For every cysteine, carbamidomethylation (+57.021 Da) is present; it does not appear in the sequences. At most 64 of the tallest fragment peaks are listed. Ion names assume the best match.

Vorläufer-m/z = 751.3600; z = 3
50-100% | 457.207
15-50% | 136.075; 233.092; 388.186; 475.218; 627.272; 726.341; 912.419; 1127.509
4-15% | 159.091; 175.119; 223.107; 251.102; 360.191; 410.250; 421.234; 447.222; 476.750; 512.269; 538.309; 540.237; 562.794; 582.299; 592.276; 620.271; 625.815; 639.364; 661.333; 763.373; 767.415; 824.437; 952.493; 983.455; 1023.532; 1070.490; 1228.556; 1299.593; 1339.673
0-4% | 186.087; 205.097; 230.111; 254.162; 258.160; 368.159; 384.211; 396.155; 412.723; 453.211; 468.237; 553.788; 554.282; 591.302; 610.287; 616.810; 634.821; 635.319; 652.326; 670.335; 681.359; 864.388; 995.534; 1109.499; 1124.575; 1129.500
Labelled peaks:
- y1 +R, 175.119
- y3 +YD, 453.211
- y4 +S, 540.237
- y5 +S, 627.272
- y6 +V, 726.341
- y7 +W, 912.419
- y8 +A, 983.455
- y9 +S, 1070.490
- y10 +G, 1127.509
- y11 +T, 1228.556
- y12 +A, 1299.593
- b2 +RP, 254.162
- b4 +GV, 410.250
- b5 +Q, 538.309
- b7 +TQ, 767.415
- b7 2+, 384.211
- b8 +G, 824.437
- b8 2+, 412.723
- b9 +Q, 952.493
- b9 2+, 476.750
- b10 +A, 1023.532
- b10 2+, 512.269
- b11 +T, 1124.575
- b11 2+, 562.794
- b12 2+ +G, 591.302
- b13 2+ +S, 634.821
- b14 +A, 1339.673
- b14 2+, 670.335
- b15 2+ +W, 763.373
- y10-H2O, 1109.499
- b9-NH3 2+, 468.237
- b11-H2O 2+, 553.788
- b11-NH3 2+, 554.282
- b12-H2O 2+, 582.299
- b13-H2O 2+, 625.815
- b14-H2O 2+, 661.333
- a10, 995.534
- int QG, 186.087
- int SY-CO, 223.107
- int QT, 230.111
- int SY-H2O, 233.092
- int SY, 251.102
- imm. Y, 136.075
- imm. W, 159.091
- b13 2+ 13C, 635.319
Sequence: RPGVQTQGQATGSAWVSSYDR selected as M+1
Conf.: 90%
Close rivals: nothing close
Calculated monoisotopic mass: 2250.0778 Da | Matched intensity: 64% | Cleavages seen: 16 of 20 | Precursor neutral mass: 2251.058 Da (M+1 peak) | Order not shown by the fragments: R1-P2, G3-V4, T6-Q7, Y19-D20

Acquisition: The material is from Homo sapiens. Precursors were fragmented using HCD.